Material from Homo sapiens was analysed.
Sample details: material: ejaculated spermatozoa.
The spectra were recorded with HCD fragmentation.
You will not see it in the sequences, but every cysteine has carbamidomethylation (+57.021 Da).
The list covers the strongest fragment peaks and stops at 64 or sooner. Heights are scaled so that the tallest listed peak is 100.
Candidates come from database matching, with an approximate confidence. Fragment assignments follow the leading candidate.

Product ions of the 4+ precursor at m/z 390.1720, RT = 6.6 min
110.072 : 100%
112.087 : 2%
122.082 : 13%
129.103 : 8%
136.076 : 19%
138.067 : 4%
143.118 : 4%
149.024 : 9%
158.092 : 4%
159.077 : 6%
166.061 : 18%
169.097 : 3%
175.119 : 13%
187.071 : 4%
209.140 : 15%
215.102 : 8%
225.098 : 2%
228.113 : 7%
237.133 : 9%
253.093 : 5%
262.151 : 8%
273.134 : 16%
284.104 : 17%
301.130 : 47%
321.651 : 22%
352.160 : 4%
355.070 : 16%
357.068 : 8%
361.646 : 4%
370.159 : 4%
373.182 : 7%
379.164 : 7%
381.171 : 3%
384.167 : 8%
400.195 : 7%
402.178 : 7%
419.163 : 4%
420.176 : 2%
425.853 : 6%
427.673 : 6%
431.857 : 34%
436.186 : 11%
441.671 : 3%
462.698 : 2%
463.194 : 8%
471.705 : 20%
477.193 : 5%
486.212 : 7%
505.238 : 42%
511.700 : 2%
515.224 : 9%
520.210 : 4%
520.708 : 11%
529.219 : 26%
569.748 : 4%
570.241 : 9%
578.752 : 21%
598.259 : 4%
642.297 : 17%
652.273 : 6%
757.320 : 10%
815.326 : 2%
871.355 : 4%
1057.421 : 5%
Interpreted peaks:
y(1)	175.119
y(2)	262.151
y(4)	505.238
y(5)	642.297
y(5)++	321.651
y(6)	757.320
y(6)++	379.164
y(7)++	436.186
y(8)++	471.705
y(9)	1057.421
y(9)++	529.219
y(10)++	578.752
y(11)+++	431.857
y(12)+++	486.212
b(3)	402.178
y(1)-NH3	158.092
y(3)-NH3	373.182
y(6)-H2O++	370.159
y(7)-NH3++	427.673
y(8)-H2O++	462.698
y(8)-NH3++	463.194
y(9)-H2O++	520.210
y(9)-NH3++	520.708
y(10)-H2O++	569.748
y(10)-NH3++	570.241
b(3)-H2O	384.167
b(5)-H2O	598.259
int(DA-CO)	159.077
int(DA)	187.071
int(HV-CO)	209.140
int(VD)	215.102
int(DH-CO)	225.098
int(HV)	237.133
int(DH)	253.093
int(YH-CO)	273.134
int(YH)	301.130
int(HVD)	352.160
int(YHV)	400.195
int(YHVD)	515.224
immonium H	110.072
immonium R-NH3	112.087
immonium Y	136.076
Peptide: TYHVDANDHDQSR - confident
Theoretical neutral mass: 1556.6604 Da
Share of listed intensity explained: 80%
Measured neutral mass: 1556.659 Da
Order taken from the database: D10-Q11